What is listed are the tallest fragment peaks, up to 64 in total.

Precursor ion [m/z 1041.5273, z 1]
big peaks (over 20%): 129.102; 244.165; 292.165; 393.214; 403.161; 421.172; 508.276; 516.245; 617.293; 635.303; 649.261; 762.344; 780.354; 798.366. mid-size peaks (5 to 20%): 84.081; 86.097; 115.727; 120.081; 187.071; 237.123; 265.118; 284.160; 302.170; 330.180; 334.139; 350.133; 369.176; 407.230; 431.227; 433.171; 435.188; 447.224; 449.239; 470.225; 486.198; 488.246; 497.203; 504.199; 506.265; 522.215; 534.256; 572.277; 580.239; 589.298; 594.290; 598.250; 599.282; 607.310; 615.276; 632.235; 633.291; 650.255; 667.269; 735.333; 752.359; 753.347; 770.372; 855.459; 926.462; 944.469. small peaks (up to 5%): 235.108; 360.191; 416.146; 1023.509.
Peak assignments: imm(K-NH3) (84.081), imm(L/I) (86.097), imm(F) (120.081), b2 (187.071), y2 (244.165), SIT-H2O internal (284.160), SIT internal (302.170), b3 (334.139), TYK internal (393.214), b4-H2O (403.161), y3 (407.230), b4 (421.172), FSIT internal (449.239), y4 (508.276), b5-H2O (516.245), b5 (534.256), a6 (607.310), b6-H2O (617.293), b6 (635.303), a7 (770.372), b7-H2O (780.354), b7 (798.366), y7 (855.459), b8 (926.462), parent-H2O (1023.509)
Match: GEFSITYKP - secure, 99%
Elemental formula: C49H72N10O15 | Calculated monoisotopic mass: 1040.5179 Da | Error: +2.1 ppm | Share of listed intensity explained: 47% | Cleavages seen: 7 of 8 | Protein: Small ribosomal subunit protein uS19 (RPS15, P62841)

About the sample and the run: Sample source (organism): Homo sapiens. The peptides were analyzed without enzymatic digestion. Mass spectrometer Q Exactive, fragmentation HCD.